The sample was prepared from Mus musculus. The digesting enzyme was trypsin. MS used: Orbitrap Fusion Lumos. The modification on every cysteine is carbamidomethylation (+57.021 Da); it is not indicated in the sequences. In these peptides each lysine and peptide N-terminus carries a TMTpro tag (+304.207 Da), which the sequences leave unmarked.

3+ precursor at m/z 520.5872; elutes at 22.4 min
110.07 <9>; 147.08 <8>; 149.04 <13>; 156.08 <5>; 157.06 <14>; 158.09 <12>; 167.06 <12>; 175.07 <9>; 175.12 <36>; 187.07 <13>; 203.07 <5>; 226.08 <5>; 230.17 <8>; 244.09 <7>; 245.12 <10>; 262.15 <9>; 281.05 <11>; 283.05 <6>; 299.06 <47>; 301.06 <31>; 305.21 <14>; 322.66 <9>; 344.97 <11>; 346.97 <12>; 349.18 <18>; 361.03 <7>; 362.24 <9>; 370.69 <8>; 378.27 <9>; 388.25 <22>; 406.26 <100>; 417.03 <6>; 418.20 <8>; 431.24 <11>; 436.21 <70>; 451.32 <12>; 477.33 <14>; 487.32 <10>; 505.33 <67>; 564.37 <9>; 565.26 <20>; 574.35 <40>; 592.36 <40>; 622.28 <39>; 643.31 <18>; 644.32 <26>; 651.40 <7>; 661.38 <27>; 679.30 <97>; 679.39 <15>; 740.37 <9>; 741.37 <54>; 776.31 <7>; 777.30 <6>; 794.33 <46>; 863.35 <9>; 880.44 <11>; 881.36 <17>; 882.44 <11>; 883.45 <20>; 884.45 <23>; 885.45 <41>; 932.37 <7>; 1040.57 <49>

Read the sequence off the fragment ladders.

The precursor, m/z 520.5872 with charge state 3+, has neutral mass 1558.740 Da.

y-ion ladder, read starting at the C-terminus, from H2O plus a proton (19.018):
y1 175.12: +156.10 = R
y2 262.15: +87.03 = S
y3 349.18: +87.03 = S
y4 436.21: +87.03 = S
y5 565.26: +129.05 = E
y6 622.28: +57.02 = G
y7 679.30: +57.02 = G
y8 794.33: +115.03 = possibly D
y9 881.36: +87.03 = S
Interval from the last y ion to the full peptide (MH+): 678.39 = a gap, not read here

We read the b series from the N-terminus, starting from a proton (1.007):
b1 406.26: +405.25 = T with the terminal +304.21
b2 505.33: +99.07 = V
b3 592.36: +87.03 = S
b4 679.39: +87.03 = S

These singly charged ions give only part of the sequence: TVSSS(115.03 Da)GGESSSR.

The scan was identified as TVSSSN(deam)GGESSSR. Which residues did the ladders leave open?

N(deam) accounts for the 115.03 gap (calc. 115.027).
The whole peptide comes to 1558.740 Da, against 1558.740 measured.

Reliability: 0.99
Explained peaks: 147.08 -> int(SS-CO), 157.06 -> int(SS-H2O), 158.09 -> y1-NH3, 175.07 -> int(SS), 175.12 -> y1, 187.07 -> int(GE), 203.07 -> int(SN(deam)), 226.08 -> int(GGE-H2O), 244.09 -> int(GGE), 245.12 -> y2-NH3, 262.15 -> y2, 305.21 -> intact tag, 349.18 -> y3, 378.27 -> a1, 406.26 -> b1, 418.20 -> y4-H2O, 436.21 -> y4, 477.33 -> a2, 487.32 -> b2-H2O, 505.33 -> b2, 564.37 -> a3, 565.26 -> y5, 574.35 -> b3-H2O, 592.36 -> b3, 622.28 -> y6, 651.40 -> a4, 661.38 -> b4-H2O, 679.30 -> y7, 679.39 -> b4, 776.31 -> y8-H2O, 777.30 -> y8-NH3, 794.33 -> y8, 863.35 -> y9-H2O, 881.36 -> y9